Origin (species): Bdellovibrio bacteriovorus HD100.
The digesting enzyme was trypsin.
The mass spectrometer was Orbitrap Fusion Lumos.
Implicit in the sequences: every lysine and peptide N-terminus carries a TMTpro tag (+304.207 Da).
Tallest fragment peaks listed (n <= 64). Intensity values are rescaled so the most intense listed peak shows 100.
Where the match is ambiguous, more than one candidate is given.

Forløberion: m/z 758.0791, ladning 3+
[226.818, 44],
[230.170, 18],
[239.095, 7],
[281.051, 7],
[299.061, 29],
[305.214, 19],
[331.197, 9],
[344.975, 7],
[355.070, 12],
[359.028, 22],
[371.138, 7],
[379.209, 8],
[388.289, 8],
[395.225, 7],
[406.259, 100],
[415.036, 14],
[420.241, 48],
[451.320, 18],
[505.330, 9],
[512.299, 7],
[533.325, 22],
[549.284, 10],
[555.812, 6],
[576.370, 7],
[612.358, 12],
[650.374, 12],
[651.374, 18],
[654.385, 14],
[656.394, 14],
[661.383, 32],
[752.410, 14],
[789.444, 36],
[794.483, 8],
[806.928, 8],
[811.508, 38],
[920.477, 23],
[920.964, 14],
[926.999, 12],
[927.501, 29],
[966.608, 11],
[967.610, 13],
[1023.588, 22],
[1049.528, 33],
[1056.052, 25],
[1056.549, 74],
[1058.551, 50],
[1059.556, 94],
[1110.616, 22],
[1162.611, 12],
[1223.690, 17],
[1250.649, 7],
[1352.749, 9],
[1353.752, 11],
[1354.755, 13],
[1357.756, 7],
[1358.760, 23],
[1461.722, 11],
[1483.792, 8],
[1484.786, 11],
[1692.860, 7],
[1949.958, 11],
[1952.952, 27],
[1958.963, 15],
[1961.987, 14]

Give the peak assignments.
451.32: y1
811.51: y4
406.26: y4++
1023.59: y6
512.30: y6++
1110.62: y7
555.81: y7++
612.36: y8++
1352.75: y9
1483.79: y10
927.00: y13++
420.24: b1
533.33: b2
661.38: b3
789.44: b4
920.48: b5
1049.53: b6
1162.61: b7
1461.72: b10
794.48: y4-NH3
505.33: a2
752.41: parent-NH3+++
305.21: cleaved tag
1353.75: y9 isotope
1354.76: y9 2nd isotope
1484.79: y10 isotope

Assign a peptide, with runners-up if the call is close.
DLQQMEISPDGFRK
Posterior probability: 99%

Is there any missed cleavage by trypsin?
Missed cleavage count: 1; located after R13.

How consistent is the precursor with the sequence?
Error in ppm: -1.0 (calculated m/z 758.0799).